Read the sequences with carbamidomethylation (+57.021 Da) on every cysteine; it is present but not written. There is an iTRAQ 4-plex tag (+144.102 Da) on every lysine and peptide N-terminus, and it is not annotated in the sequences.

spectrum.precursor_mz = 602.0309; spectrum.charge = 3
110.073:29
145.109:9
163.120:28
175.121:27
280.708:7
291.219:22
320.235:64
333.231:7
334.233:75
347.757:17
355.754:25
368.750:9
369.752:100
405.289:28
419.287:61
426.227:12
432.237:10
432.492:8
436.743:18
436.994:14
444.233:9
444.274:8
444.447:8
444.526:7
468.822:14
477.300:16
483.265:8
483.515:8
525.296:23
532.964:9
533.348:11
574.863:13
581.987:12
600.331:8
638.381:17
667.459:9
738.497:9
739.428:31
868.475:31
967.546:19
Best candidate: KLHAVVETLVNHR
Certainty: 99%
Also possible: none close
Formula: C75[13C]6H138N24[15N]2O20; Cleavages seen: 9 of 12; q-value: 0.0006; Taxon: Homo sapiens; Stretches of unproven order: K1-H3, N11-H12
Peaks accounted for: H immonium = 110.073; cleaved tag = 145.109; y1 = 175.121; b3++ = 334.233; b4++ = 369.752; b5++ = 419.287; y3 = 426.227; b6++ = 468.822; y4 = 525.296; b7++ = 533.348; b8-H2O++ = 574.863; y5 = 638.381; b3 = 667.459; b4 = 738.497; y6 = 739.428; y7 = 868.475; y8 = 967.546

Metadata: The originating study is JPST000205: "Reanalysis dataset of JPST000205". Organism(s): Homo sapiens. Sample details: strain: HCT116; material: cells; health: colorectal cancer; itraq mix: metastatic clone (116, 117) vs non-metastatic parent clone (114, 115). Digested with trypsin. MS used: LTQ Orbitrap Velos.